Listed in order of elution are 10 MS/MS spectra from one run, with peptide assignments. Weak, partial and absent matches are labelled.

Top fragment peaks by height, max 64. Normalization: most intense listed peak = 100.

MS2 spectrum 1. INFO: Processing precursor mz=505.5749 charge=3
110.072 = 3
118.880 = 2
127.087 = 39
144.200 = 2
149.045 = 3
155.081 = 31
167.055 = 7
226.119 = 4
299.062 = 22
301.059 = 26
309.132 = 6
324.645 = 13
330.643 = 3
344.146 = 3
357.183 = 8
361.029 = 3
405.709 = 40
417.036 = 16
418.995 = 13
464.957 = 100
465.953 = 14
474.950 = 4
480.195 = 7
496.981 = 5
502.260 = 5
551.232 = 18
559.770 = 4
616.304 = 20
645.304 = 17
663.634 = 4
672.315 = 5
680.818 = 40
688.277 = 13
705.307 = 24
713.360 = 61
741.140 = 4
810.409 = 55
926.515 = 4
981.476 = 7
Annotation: 502.260 y6, 616.304 y8 +GG, 713.360 y9 +P, 357.183 y9++, 810.409 y10 +P, 405.709 y10++, 981.476 y12 +GN, 559.770 y13++ +H, 645.304 y16++ +GGG, 680.818 y17++ +A, 155.081 b2 +GP, 226.119 b3 +A, 705.307 b9, 672.315 y17-NH3++, 688.277 b9-NH3, 127.087 a2, 309.132 int(HGN), 110.072 Imm-H
Match: GPAGGGHGNPPGGGGSGPK
Assignment confidence: good
Not ruled out: none
Chemical formula: C62H95N23O22
Monoisotopic mass: 1513.7022 Da

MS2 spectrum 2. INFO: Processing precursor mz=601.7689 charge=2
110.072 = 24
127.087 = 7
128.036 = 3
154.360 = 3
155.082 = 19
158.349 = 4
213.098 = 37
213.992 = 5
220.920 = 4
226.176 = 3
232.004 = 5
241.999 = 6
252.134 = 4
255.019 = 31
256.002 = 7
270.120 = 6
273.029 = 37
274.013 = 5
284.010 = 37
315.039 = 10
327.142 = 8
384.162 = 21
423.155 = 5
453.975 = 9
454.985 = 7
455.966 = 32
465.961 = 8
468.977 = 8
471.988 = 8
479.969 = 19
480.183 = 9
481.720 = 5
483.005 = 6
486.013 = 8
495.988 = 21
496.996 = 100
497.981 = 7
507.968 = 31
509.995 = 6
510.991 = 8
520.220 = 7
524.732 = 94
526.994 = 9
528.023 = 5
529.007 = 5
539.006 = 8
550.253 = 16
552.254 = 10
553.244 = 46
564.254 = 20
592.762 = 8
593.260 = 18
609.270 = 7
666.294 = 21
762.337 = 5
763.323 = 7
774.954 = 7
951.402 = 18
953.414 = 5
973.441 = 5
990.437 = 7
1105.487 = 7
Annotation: 213.098 y2 +HG, 270.120 y3 +G, 327.142 y4 +G, 384.162 y5 +G, 552.254 y7 +PA, 609.270 y8 +G, 666.294 y9 +G, 951.402 y13, 524.732 y14++ +P, 1105.487 y15 +G, 553.244 y15++, 155.082 b2 +PG, 252.134 b3 +P, 990.437 b14, 564.254 b15++ +H, 520.220 b7-NH3, 127.087 a2, 592.762 precursor-H2O++, 593.260 precursor-NH3++, 110.072 Imm-H
Match: PGPGGGNGGPAGGGHG
Assignment confidence: firm
Not ruled out: none
Chemical formula: C48H71N19O18
Monoisotopic mass: 1201.5224 Da

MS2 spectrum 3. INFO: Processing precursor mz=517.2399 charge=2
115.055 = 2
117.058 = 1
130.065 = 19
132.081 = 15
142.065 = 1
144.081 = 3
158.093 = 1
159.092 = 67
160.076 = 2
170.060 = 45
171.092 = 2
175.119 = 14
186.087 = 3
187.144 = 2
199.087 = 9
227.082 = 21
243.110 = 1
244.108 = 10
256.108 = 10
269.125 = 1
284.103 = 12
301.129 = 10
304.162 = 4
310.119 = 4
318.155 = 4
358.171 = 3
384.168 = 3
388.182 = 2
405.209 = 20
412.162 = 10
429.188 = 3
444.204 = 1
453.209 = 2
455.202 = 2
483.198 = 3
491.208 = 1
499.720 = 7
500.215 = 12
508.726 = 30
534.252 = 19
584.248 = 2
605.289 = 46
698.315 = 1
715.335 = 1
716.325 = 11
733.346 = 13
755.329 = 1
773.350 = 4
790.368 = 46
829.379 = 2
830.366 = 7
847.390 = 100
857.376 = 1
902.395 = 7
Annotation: 175.119 y1 +R, 304.162 y2 +E, 405.209 y3 +T, 534.252 y4 +E, 605.289 y5 +A, 733.346 y6 +Q, 790.368 y7 +G, 847.390 y8 +G, 244.108 b2 +WG, 301.129 b3 +G, 429.188 b4 +Q, 158.093 y1-NH3, 388.182 y3-NH3, 715.335 y6-H2O, 716.325 y6-NH3, 358.171 y6-H2O++, 829.379 y8-H2O, 830.366 y8-NH3, 412.162 b4-NH3, 483.198 b5-NH3, 508.726 precursor-NH3++, 186.087 int(GQ), 243.110 int(GGQ), 159.092 Imm-W
Match: WGGQAETER
Assignment confidence: firm
Not ruled out: none
Chemical formula: C43H64N14O16
Monoisotopic mass: 1032.4625 Da

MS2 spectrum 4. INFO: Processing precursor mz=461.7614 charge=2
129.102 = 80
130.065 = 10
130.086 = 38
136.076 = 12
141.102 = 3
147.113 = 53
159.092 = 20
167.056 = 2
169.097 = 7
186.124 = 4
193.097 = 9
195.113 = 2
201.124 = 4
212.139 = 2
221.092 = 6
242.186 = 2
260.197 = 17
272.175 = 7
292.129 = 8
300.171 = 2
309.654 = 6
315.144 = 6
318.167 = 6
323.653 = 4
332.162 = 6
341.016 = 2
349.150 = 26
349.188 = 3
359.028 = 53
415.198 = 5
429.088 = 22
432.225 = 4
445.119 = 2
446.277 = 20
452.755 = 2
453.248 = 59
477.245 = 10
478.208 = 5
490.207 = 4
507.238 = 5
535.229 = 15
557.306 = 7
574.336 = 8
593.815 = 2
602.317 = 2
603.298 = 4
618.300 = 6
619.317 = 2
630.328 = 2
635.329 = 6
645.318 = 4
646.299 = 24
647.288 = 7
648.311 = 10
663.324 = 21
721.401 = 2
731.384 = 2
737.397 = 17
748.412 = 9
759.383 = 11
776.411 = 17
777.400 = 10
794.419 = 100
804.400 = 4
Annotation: 147.113 y1 +K, 260.197 y2 +L, 446.277 y3 +W, 574.336 y4 +Q, 737.397 y5 +Y, 794.419 y6 +G, 186.124 b2 +KG, 349.188 b3 +Y, 477.245 b4 +Q, 663.324 b5 +W, 332.162 b5++, 776.411 b6 +L, 129.102 y1-H2O, 130.086 y1-NH3, 242.186 y2-H2O, 557.306 y4-NH3, 777.400 y6-NH3, 169.097 b2-NH3, 645.318 b5-H2O, 646.299 b5-NH3, 323.653 b5-NH3++, 759.383 b6-NH3, 635.329 a5, 748.412 a6, 452.755 precursor-H2O++, 453.248 precursor-NH3++, 193.097 int(GY-CO), 221.092 int(GY), 272.175 int(WL-CO), 292.129 int(YQ), 300.171 int(WL), 315.144 int(QW), 349.150 int(GYQ), 478.208 int(YQW), 535.229 int(GYQW), 136.076 Imm-Y, 159.092 Imm-W
Match: KGYQWLK
Assignment confidence: firm
Not ruled out: none
Chemical formula: C45H67N11O10
Monoisotopic mass: 921.5072 Da

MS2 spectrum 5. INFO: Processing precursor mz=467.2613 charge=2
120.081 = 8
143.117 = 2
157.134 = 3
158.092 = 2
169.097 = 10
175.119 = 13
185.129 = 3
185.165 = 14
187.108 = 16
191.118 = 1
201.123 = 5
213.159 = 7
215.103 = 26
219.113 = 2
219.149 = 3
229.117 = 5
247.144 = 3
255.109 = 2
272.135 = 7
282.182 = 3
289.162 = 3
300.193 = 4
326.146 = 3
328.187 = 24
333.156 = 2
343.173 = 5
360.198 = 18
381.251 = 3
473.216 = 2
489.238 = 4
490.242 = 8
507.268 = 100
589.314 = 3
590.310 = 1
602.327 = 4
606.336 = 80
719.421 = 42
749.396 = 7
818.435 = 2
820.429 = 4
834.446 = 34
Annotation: 175.119 y1 +R, 289.162 y2 +N, 360.198 y3 +A, 507.268 y4 +F, 606.336 y5 +V, 719.421 y6 +I, 834.446 y7 +D, 215.103 b2 +VD, 328.187 b3 +I, 158.092 y1-NH3, 272.135 y2-NH3, 343.173 y3-NH3, 490.242 y4-NH3, 589.314 y5-NH3, 187.108 a2, 300.193 a3, 185.165 int(IV-CO), 191.118 int(FA-CO), 201.123 int(DI-CO), 213.159 int(IV), 219.113 int(FA), 219.149 int(VF-CO), 229.117 int(DI), 247.144 int(VF), 333.156 int(FAN), 120.081 Imm-F
Match: VDIVFANR
Assignment confidence: firm
Not ruled out: none
Chemical formula: C42H68N12O12
Monoisotopic mass: 932.5080 Da

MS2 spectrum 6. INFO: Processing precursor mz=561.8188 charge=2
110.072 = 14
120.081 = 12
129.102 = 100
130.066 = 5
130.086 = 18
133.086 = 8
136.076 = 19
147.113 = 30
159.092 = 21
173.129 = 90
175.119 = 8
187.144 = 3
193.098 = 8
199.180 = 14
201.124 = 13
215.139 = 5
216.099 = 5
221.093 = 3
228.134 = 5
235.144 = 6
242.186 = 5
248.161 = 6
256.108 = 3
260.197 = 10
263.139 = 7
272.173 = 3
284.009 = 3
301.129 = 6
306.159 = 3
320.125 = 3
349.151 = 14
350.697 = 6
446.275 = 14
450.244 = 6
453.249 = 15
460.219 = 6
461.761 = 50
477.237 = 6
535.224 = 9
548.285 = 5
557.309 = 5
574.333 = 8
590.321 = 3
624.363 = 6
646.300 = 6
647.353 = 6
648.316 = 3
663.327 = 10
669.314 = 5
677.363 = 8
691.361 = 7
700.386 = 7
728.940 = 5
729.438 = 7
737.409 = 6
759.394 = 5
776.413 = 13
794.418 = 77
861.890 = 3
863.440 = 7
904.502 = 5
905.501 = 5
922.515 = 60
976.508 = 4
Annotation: 147.113 y1 +K, 260.197 y2 +L, 446.275 y3 +W, 574.333 y4 +Q, 794.418 y6 +GY, 922.515 y7 +K, 461.761 y7++, 201.124 b2 +SI, 677.363 b6, 863.440 b7 +W, 129.102 y1-H2O, 130.086 y1-NH3, 242.186 y2-H2O, 557.309 y4-NH3, 453.249 y7-NH3++, 173.129 a2, 193.098 int(GY-CO), 221.093 int(GY), 349.151 int(GYQ), 136.076 Imm-Y, 159.092 Imm-W
Match: SIKGYQWLK
Assignment confidence: tentative
Not ruled out: SLKGYQWLK [tentative]

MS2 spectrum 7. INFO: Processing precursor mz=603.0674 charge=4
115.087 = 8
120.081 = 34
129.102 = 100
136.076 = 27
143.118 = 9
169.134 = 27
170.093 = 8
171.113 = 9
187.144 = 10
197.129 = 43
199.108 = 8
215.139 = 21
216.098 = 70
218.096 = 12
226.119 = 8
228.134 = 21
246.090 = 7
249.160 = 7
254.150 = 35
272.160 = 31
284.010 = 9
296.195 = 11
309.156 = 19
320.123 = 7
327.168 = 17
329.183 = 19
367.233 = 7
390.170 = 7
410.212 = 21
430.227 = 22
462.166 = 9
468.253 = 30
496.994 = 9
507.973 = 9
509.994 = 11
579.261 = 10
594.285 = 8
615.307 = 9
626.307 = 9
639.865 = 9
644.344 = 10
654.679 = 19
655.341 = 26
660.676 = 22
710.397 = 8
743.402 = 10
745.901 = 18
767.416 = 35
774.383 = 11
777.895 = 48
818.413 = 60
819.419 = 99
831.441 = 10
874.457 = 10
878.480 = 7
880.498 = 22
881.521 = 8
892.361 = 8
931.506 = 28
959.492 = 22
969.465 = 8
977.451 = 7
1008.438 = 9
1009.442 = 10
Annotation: 468.253 y4, 710.397 y6 +NK, 767.416 y7 +G, 880.498 y8 +L, 639.865 y12++, 777.895 y14++ +M(+15.99)E, 660.676 y18+++, 216.098 b2 +SQ, 329.183 b3 +L, 430.227 b4 +T, 655.341 b6 +PQ, 129.102 y1-H2O, 226.119 y4-NH3++, 745.901 y14-CH4SO++, 309.156 int(TPQ-H2O), 327.168 int(TPQ), 390.170 int(M(+15.99)EI)
Match: SQLTPQTVM(+15.99)EIDGLLGNKPHSK
Assignment confidence: good
Not ruled out: none
Chemical formula: C103H173N29O35S
Monoisotopic mass: 2408.2370 Da

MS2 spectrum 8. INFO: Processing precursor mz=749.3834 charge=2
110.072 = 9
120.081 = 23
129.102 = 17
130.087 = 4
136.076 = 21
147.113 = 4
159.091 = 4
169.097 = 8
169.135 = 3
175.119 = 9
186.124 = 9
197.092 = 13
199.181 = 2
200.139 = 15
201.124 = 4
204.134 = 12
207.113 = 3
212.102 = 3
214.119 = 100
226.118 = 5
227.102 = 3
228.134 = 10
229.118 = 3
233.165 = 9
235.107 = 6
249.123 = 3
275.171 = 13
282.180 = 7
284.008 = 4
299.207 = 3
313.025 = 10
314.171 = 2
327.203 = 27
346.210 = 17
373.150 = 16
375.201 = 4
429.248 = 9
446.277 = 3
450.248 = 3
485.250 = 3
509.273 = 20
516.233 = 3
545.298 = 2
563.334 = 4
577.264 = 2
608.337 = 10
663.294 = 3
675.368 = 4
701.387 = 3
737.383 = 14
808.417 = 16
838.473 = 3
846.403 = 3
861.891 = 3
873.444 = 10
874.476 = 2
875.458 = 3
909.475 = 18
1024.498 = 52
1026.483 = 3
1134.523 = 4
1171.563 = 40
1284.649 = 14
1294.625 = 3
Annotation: 147.113 y1 +K, 204.134 y2 +G, 275.171 y3 +A, 346.210 y4 +A, 509.273 y5 +Y, 608.337 y6 +V, 737.383 y7 +E, 808.417 y8 +A, 909.475 y9 +T, 1024.498 y10 +D, 1171.563 y11 +F, 1284.649 y12 +L, 214.119 b2 +VN, 327.203 b3 +L, 1294.625 b12, 129.102 y1-H2O, 130.087 y1-NH3, 197.092 b2-NH3, 186.124 a2, 299.207 a3, 200.139 int(NL-CO), 201.124 int(EV-CO), 207.113 int(YA-CO), 228.134 int(NL), 229.118 int(EV), 235.107 int(YA), 375.201 int(NLF), 120.081 Imm-F, 136.076 Imm-Y
Match: VNLFDTAEVYAAGK
Assignment confidence: firm
Not ruled out: none
Chemical formula: C68H104N16O22
Monoisotopic mass: 1496.7511 Da

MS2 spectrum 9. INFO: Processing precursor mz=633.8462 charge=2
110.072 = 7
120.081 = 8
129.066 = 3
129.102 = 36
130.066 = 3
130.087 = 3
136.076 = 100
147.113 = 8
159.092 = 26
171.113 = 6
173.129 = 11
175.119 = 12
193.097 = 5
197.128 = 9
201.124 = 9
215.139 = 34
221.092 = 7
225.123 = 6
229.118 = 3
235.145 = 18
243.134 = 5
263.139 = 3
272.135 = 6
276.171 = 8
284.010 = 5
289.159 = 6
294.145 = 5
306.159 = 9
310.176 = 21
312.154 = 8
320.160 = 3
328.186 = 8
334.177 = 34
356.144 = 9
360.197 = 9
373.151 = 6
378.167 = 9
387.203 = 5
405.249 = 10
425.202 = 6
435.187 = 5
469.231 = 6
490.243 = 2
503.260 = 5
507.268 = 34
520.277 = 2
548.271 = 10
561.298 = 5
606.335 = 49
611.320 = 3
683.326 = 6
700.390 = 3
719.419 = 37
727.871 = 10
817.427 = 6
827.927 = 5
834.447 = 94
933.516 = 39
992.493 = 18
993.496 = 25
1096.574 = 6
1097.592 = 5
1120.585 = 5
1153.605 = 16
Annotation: 175.119 y1 +R, 289.159 y2 +N, 360.197 y3 +A, 507.268 y4 +F, 606.335 y5 +V, 719.419 y6 +I, 834.447 y7 +D, 933.516 y8 +V, 1096.574 y9 +Y, 1153.605 y10 +G, 171.113 b2 +LG, 334.177 b3 +Y, 548.271 b5 +VD, 272.135 y2-NH3, 490.243 y4-NH3, 817.427 y7-NH3, 520.277 a5, 193.097 int(GY-CO), 201.124 int(DI-CO), 221.092 int(GY), 229.118 int(DI), 235.145 int(YV-CO), 263.139 int(YV), 320.160 int(GYV), 328.186 int(VDI), 378.167 int(YVD), 435.187 int(GYVD), 120.081 Imm-F, 136.076 Imm-Y
Match: LGYVDIVFANR
Assignment confidence: firm
Not ruled out: none
Chemical formula: C59H91N15O16
Monoisotopic mass: 1265.6768 Da

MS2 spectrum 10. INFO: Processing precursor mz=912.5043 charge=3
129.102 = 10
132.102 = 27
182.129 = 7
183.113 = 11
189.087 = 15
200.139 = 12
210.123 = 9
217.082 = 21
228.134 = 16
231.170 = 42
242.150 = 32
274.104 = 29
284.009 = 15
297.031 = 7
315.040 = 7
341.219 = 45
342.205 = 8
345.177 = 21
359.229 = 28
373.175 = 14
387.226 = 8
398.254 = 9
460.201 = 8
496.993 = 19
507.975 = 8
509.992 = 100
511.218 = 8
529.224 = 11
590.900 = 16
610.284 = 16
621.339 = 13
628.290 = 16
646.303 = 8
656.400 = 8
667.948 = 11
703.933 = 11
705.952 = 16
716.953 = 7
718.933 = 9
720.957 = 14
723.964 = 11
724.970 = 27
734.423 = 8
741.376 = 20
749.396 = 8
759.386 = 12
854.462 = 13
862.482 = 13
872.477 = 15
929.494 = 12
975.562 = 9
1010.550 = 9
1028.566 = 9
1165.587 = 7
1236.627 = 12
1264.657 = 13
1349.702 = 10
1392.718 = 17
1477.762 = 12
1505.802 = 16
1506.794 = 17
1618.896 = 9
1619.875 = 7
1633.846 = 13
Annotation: 132.102 y1 +L, 231.170 y2 +V, 359.229 y3 +Q, 854.462 y16++, 217.082 b2 +SE, 274.104 b3 +G, 373.175 b4 +V, 460.201 b5 +S, 646.303 b7 +SV, 759.386 b8 +L, 872.477 b9 +L, 929.494 b10 +G, 1028.566 b11 +V, 341.219 y3-H2O, 342.205 y3-NH3, 529.224 b6-H2O, 628.290 b7-H2O, 741.376 b8-H2O, 1010.550 b11-H2O, 189.087 a2, 345.177 a4, 242.150 int(LGA), 387.226 int(SSVL)
Match: SEGVSSVLLGVSSAEQLIEHLGALQVL
Assignment confidence: good
Not ruled out: none
Chemical formula: C120H203N31O41
Monoisotopic mass: 2734.4753 Da

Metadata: Origin (species): Homo sapiens. Fragmented by HCD.